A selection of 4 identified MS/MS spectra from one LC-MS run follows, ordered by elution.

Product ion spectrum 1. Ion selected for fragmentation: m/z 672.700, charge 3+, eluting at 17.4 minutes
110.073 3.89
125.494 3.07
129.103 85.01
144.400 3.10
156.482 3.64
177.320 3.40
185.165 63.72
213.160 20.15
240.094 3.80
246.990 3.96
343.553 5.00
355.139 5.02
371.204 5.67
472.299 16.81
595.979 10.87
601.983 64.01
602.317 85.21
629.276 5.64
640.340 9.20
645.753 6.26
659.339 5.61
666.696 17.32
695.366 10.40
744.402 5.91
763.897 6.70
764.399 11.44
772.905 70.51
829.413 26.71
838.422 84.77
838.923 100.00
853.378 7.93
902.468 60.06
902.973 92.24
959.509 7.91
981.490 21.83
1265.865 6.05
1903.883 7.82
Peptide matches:
1. VIKMGVAAHKKSHEESHK - 99%
Source protein: Protein S100-A8 (S100A8, P05109)
Species: Homo sapiens
Peak identities:
838.923,y15++ iso1
902.973,y16++ iso1
602.317,y16+++ iso1
129.103,y1-H2O
838.422,y15++
772.905,y14++
601.983,y16+++
185.165,a2
902.468,y16++
829.413,y15-H2O++
981.490,y8
213.160,b2
666.696,p-H2O+++
472.299,b4
764.399,y14-NH3++
853.378,y7
763.897,y14-H2O++
744.402,y13++
371.204,y3
629.276,y5
659.339,y11++
110.073,immonium H

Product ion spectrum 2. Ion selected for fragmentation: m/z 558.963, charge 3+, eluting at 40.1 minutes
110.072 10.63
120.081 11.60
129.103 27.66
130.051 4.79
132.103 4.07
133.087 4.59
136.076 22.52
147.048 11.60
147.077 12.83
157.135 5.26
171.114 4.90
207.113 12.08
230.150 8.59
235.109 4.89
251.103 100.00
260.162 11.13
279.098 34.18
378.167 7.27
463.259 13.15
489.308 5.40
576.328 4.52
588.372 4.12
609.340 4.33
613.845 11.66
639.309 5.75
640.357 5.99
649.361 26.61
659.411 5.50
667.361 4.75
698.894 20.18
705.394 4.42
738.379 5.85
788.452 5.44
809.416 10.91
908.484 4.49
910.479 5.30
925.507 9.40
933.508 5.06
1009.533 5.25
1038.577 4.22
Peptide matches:
1. DYVATSIHEAVTKIQ - 99%
Source protein: Aspartate aminotransferase, cytoplasmic (GOT1, P17174)
Species: Homo sapiens
Peak identities:
251.103,a2
279.098,b2
649.361,y12++
136.076,immonium Y
698.894,y13++
463.259,y8++
147.077,y1
613.845,y11++
260.162,y2
110.072,immonium H
925.507,y8
230.150,internal-TK
378.167,b3
640.357,y12-H2O++
659.411,y6
788.452,y7
489.308,y4
171.114,internal-VA
130.051,y1-NH3
908.484,y8-NH3
588.372,y5

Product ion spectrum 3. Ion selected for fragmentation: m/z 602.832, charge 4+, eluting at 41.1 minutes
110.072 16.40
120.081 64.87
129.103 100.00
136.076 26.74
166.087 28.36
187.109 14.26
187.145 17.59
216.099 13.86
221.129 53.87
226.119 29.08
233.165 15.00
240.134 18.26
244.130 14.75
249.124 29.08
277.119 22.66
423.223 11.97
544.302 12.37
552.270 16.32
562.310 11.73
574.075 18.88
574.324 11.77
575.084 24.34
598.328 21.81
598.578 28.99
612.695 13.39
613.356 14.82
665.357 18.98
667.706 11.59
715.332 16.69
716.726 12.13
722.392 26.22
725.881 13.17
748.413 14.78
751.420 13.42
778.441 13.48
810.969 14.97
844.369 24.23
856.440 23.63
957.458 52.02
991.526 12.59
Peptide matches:
1. DKNTDTLSKKELKELLEKEF - 90%
Source protein: Filaggrin (FLG, P20930)
Species: Homo sapiens
Peak identities:
120.081,immonium F
226.119,b2-H2O
598.578,p-NH3++++
166.087,y1
722.392,y18+++
277.119,y2-H2O
598.328,p-H2O++++
665.357,y5
574.075,y19++++
552.270,y4
810.969,y13++
748.413,b19+++
244.130,b2
778.441,y6
751.420,b13++
544.302,b14+++
423.223,y3
574.324,y19++++ iso1

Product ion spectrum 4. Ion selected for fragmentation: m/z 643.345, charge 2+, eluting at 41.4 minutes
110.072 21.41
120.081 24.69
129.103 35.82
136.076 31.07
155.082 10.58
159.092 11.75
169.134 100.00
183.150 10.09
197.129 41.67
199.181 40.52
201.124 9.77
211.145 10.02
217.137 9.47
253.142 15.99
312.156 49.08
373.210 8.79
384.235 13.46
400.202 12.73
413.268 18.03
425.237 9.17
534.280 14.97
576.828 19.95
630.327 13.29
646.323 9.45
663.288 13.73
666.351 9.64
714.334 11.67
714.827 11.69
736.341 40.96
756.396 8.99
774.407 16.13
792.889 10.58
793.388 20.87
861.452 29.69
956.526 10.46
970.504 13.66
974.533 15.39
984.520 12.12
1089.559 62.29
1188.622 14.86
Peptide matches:
1. PVDLSKWSGPLS - 99%
Source protein: Phosphatidylethanolamine-binding protein 1 (PEBP1, P30086)
Species: Homo sapiens
Peak identities:
169.134,a2
1089.559,y10
312.156,b3
197.129,b2
861.452,y8
774.407,y7
974.533,y9
534.280,b10++
1188.622,y11
970.504,b9
159.092,immonium W
155.082,internal-GP
956.526,y9-H2O
183.150,internal-PL-CO
211.145,internal-PL
201.124,y2-H2O
646.323,y6
425.237,b4
756.396,y7-H2O
373.210,y4

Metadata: Sample source (organism): Homo sapiens. Fragmented by HCD.